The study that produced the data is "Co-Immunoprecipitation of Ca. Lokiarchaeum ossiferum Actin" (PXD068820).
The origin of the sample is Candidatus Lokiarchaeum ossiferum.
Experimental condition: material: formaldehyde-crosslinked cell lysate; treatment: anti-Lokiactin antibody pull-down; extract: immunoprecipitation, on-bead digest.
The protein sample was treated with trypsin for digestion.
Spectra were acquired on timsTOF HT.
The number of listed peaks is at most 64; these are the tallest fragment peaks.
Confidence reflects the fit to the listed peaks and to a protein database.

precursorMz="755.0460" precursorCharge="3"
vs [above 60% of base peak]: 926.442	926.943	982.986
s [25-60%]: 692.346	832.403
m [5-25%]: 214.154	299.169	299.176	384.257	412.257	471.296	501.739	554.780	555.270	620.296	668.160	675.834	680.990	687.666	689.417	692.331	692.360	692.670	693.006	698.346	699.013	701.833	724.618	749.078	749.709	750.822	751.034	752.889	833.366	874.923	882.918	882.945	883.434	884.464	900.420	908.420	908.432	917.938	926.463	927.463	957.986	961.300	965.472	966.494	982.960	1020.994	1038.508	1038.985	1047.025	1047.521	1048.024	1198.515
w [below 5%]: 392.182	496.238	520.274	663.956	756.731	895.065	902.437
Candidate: GIQISTPTDLHTSFLNFEDK
Probability correct: 0.90
Modifications: none
Chemical formula: C101H155N25O34
Bond coverage: 6 of 19
Order not shown by the fragments: G1-I2, P7-D9, L10-K20
Ions assigned: 299.169 [b3]; 412.257 [b4]; 675.834 [y11^2]; 698.346 [y18^3]; 832.403 [y14^2]; 882.918 [y15^2]; 917.938 [y16-NH3^2]; 926.442 [y16^2]; 926.943 [y16^2 M+1]; 982.986 [y17^2]; 1038.508 [y18-NH3^2]; 1047.025 [y18^2]; 1047.521 [y18^2 M+1]; 1048.024 [y18^2 M+2]